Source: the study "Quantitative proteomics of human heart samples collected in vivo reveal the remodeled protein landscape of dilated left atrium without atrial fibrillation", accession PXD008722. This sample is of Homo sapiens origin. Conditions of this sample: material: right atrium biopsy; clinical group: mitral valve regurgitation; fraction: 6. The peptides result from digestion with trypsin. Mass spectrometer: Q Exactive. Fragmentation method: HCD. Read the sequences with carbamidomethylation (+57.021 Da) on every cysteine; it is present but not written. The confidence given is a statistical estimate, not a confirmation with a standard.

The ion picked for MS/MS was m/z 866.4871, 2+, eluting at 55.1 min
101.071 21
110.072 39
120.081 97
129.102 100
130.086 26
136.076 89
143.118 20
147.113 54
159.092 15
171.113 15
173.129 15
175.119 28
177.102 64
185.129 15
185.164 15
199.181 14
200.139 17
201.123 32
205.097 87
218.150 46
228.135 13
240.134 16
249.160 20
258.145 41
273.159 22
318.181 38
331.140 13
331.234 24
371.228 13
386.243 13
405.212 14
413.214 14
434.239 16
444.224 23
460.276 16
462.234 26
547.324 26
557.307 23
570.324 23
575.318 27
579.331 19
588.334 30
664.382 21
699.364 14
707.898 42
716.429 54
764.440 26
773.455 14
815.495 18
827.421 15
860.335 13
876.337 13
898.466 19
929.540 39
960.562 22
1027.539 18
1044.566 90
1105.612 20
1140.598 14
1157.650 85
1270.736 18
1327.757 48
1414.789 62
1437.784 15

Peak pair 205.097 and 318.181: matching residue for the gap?
A gap of 113.084 fits leucine or isoleucine (L/I), residue mass 113.084.

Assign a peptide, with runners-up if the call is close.
  GFLSGLLDNVKQELAK, 99%

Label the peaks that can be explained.
| m/z | ion |
|---|---|
| 101.07 | immonium Q |
| 120.08 | immonium F |
| 129.10 | y1-H2O |
| 130.09 | y1-NH3 |
| 143.12 | int GL-CO |
| 147.11 | y1 |
| 171.11 | int GL |
| 177.10 | a2 |
| 185.13 | int LA |
| 200.14 | y2-H2O |
| 201.12 | y2-NH3 |
| 205.10 | b2 |
| 218.15 | y2 |
| 240.13 | int LSG-H2O |
| 258.15 | int LSG |
| 318.18 | b3 |
| 331.23 | y3 |
| 371.23 | int LSGL |
| 405.21 | b4 |
| 434.24 | a5 |
| 444.22 | b5-H2O |
| 460.28 | y4 |
| 462.23 | b5 |
| 547.32 | a6 |
| 557.31 | b6-H2O |
| 570.32 | y5-H2O |
| 575.32 | b6 |
| 579.33 | y10²⁺ |
| 588.33 | y5 |
| 664.38 | y12²⁺ |
| 707.90 | y13²⁺ |
| 716.43 | y6 |
| 764.44 | y14²⁺ |
| 815.50 | y7 |
| 929.54 | y8 |
| 1027.54 | y9-NH3 |
| 1044.57 | y9 |
| 1157.65 | y10 |
| 1270.74 | y11 |
| 1327.76 | y12 |
| 1414.79 | y13 |